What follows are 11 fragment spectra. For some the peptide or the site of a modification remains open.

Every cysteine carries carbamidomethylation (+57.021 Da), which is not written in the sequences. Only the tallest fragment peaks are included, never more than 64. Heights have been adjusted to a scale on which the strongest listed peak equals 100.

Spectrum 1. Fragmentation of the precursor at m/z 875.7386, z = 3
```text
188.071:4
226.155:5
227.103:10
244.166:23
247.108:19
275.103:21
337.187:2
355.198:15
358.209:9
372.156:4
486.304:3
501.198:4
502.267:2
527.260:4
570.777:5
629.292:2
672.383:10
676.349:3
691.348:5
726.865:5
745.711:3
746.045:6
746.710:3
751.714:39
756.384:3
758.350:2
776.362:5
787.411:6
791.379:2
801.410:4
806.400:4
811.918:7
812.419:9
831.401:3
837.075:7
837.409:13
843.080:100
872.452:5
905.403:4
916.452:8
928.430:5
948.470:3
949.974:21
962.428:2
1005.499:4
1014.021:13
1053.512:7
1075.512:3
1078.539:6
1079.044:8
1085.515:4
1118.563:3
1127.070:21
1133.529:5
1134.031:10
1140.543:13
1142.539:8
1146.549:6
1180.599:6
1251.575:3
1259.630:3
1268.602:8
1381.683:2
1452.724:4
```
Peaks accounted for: 843.080 is prec-H3PO4+++; 751.714 is y19+++; 244.166 is y2; 275.103 is b2-H3PO4; 949.974 is y16++; 1127.070 is y19++; 355.198 is internal-PEK; 1140.543 is y9; 1014.021 is y17++; 672.383 is y5; 227.103 is internal-PE; 812.419 is y14++ 13C; 358.209 is y3; 1079.044 is y18++ 13C; 916.452 is y7; 1268.602 is y10; 1142.539 is b19-H3PO4++; 811.918 is y14++; 1053.512 is y8; 787.411 is y6; 1146.549 is b10-H3PO4; 1078.539 is y18++; 570.777 is y9++; 928.430 is b16-H3PO4++; 726.865 is y12++; 691.348 is y11++; 776.362 is b6-H3PO4; 226.155 is y2-H2O; 527.260 is y8++; 501.198 is b4-H3PO4; 1085.515 is b18-H3PO4++; 372.156 is b3-H3PO4; 1005.499 is y17-NH3++; 905.403 is b7-H3PO4; 1452.724 is y12; 806.400 is b14-H3PO4++; 1075.512 is b9-H3PO4; 1118.563 is y19-NH3++; 1251.575 is y10-NH3; 1259.630 is b11-H3PO4; 486.304 is y4; 962.428 is b8-H3PO4; 502.267 is internal-PEKF; 1381.683 is y11; 337.187 is internal-PEK-H2O; 629.292 is b5-H3PO4
Hits:
1) [+42.0106]-S[+79.9663]YPEKFEGIAIQSHEDWKNPK (confidence 0.99)

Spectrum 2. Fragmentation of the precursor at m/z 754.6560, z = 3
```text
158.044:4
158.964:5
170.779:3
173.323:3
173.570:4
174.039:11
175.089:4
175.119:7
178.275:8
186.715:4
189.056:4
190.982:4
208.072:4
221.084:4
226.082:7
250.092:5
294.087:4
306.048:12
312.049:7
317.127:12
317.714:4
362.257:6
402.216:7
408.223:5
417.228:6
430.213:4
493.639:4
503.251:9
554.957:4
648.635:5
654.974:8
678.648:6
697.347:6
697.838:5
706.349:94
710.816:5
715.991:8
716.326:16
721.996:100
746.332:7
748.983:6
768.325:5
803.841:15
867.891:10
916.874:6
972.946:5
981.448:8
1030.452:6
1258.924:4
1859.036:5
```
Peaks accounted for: none
Hits: not identified

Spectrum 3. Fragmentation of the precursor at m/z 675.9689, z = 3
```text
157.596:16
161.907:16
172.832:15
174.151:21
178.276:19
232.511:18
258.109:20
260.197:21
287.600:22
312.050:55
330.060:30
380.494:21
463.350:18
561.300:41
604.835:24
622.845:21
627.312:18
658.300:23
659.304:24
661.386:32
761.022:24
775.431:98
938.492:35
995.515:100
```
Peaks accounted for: none
Hits: none found

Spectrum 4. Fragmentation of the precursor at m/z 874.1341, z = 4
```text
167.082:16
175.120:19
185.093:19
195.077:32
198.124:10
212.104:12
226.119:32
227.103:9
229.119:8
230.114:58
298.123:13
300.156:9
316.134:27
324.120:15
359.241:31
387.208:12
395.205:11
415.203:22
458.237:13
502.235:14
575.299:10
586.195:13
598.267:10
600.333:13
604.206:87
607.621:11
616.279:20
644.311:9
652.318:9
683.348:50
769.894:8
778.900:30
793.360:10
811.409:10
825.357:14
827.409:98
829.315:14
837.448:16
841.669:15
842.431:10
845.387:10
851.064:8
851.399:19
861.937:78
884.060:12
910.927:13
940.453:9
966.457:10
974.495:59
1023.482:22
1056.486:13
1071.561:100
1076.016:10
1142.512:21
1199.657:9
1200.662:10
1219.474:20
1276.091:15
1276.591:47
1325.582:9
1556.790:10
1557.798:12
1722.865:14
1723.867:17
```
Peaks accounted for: none
Hits: no reliable match

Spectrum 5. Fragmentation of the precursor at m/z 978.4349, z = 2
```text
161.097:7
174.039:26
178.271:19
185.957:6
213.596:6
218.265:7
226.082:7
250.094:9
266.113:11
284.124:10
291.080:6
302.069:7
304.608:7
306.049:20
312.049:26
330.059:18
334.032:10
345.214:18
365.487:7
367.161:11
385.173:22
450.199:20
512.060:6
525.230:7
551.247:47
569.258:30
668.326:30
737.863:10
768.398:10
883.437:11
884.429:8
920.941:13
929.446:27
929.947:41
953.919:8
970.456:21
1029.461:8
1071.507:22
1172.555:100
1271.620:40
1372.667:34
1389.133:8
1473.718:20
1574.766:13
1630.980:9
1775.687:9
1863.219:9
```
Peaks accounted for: 1172.555 is y11; 929.947 is prec-H3PO4++ 13C; 1271.620 is y12; 1372.667 is y13; 929.446 is prec-H3PO4++; 1071.507 is y10; 385.173 is b4-H3PO4; 970.456 is y9; 1473.718 is y14; 345.214 is y3; 1574.766 is y15; 883.437 is y8; 768.398 is y7; 284.124 is b3-H3PO4; 884.429 is y8 13C
Hits:
1) [+42.0106]-S[+79.9663]TATTTVTTSDQASHPTK (confidence 0.90)
2) [+42.0106]-ST[+79.9663]ATTTVTTSDQASHPTK (confidence 0.05)
Localization is not certain.

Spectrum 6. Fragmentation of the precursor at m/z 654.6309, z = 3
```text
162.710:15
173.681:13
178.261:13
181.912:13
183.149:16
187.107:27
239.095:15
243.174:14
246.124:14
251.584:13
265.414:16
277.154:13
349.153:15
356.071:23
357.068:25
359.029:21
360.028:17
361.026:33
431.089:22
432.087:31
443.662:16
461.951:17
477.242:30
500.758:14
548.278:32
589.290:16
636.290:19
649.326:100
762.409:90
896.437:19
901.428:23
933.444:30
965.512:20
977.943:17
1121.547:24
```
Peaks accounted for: none
Hits: no reliable match

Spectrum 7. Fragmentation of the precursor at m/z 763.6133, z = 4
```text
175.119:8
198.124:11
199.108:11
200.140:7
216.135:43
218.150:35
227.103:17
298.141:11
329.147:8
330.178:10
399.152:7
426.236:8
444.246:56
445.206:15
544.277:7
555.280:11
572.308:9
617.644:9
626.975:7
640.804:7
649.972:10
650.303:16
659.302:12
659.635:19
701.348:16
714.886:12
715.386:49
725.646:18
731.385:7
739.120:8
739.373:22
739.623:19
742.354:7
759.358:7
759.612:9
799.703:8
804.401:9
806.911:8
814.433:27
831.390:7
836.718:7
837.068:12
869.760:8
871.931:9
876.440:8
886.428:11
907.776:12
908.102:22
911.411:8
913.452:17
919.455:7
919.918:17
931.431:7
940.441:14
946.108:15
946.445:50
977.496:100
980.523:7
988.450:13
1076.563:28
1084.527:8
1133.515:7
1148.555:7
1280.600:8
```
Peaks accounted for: 977.496 is y8; 444.246 is y4; 216.135 is b2; 218.150 is y2; 1076.563 is y9; 814.433 is y7; 908.102 is y23+++; 739.373 is prec-H3PO4++++ 13C; 659.635 is b17+++ 13C; 739.623 is prec-H3PO4++++ 13C2; 227.103 is internal-PE; 919.918 is b16++; 701.348 is y6; 445.206 is b4; 946.108 is y24+++; 988.450 is b17++; 659.302 is b17+++; 555.280 is y5-NH3; 198.124 is b2-H2O; 199.108 is b2-NH3; 298.141 is internal-PEA; 886.428 is y15++; 330.178 is b3; 759.612 is prec-NH3++++ 13C; 572.308 is y5; 911.411 is b16-NH3++; 869.760 is y22+++; 329.147 is internal-NDV; 739.120 is prec-H3PO4++++; 1280.600 is b11; 426.236 is y4-H2O; 544.277 is b5; 640.804 is b11++; 200.140 is y2-H2O; 759.358 is prec-NH3++++
Hits:
1) SKNDVLS[+79.9663]RSNVCINGNHVYLEQPEAK (confidence 0.55)
2) SKNDVLSRS[+79.9663]NVCINGNHVYLEQPEAK (confidence 0.45)
Localization is not certain.

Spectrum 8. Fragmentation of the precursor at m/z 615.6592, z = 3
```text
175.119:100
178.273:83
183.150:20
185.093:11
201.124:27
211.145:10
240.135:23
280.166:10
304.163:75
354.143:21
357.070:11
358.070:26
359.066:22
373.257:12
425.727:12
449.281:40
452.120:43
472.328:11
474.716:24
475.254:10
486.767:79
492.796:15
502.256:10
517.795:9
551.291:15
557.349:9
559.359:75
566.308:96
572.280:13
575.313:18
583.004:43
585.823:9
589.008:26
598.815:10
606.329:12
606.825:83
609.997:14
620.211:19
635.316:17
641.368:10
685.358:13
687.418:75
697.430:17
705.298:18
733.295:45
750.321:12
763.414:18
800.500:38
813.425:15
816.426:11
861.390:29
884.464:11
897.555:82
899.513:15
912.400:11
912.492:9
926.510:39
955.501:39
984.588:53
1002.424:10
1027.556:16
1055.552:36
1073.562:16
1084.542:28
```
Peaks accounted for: none
Hits: unidentified

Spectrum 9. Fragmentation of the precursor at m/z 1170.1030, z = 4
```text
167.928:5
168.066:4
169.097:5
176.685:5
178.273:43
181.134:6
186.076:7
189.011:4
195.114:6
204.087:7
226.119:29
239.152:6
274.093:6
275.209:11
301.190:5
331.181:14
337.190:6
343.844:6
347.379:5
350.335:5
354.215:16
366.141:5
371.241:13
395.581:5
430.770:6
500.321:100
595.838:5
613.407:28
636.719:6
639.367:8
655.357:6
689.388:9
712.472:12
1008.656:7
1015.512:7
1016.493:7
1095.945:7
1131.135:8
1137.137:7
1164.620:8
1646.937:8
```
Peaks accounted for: none
Hits: no reliable match

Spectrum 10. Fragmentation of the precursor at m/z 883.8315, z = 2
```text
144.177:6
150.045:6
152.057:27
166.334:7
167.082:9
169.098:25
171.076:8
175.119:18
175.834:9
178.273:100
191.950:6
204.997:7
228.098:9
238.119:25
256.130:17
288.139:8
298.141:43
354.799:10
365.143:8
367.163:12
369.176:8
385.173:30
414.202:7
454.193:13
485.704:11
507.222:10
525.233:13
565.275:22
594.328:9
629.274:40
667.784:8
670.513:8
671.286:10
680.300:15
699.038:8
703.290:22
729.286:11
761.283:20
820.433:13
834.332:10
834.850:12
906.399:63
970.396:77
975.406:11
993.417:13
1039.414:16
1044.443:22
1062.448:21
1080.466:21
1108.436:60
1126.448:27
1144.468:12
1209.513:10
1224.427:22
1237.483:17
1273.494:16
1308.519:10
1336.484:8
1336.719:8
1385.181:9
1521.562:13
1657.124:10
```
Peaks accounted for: none
Hits: no confident match

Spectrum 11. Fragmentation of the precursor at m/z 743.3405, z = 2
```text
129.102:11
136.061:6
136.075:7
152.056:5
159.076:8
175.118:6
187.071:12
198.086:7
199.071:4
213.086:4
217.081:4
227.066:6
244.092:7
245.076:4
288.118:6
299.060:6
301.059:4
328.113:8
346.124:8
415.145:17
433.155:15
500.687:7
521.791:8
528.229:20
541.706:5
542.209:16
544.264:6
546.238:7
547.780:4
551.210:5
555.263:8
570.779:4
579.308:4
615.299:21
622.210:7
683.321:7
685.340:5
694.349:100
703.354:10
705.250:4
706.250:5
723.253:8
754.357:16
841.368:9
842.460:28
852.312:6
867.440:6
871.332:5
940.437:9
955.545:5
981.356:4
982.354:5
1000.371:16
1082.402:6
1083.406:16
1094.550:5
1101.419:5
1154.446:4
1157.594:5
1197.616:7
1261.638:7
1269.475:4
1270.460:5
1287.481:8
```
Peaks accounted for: 694.349 is prec-H3PO4++; 842.460 is y7-H3PO4; 615.299 is y5-H3PO4; 528.229 is b5-H2O; 415.145 is b4-H2O; 433.155 is b4; 841.368 is y6; 940.437 is y7; 346.124 is b3; 328.113 is b3-H2O; 521.791 is y9-H3PO4++; 546.238 is b5; 544.264 is y4-H3PO4; 175.118 is y1; 955.545 is y8-H3PO4; 1157.594 is y10-H3PO4; 199.071 is internal-TD-H2O; 570.779 is y9++; 579.308 is y10-H3PO4++; 217.081 is internal-TD; 213.086 is b2-H2O
Hits:
1) [+42.0106]-STDSIVKAS[+79.9663]NWR (confidence 0.99)

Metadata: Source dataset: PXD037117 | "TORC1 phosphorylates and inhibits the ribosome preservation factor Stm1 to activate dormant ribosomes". Species listed for the study: Saccharomyces cerevisiae and Homo sapiens. The measurements were made on Orbitrap Fusion Lumos.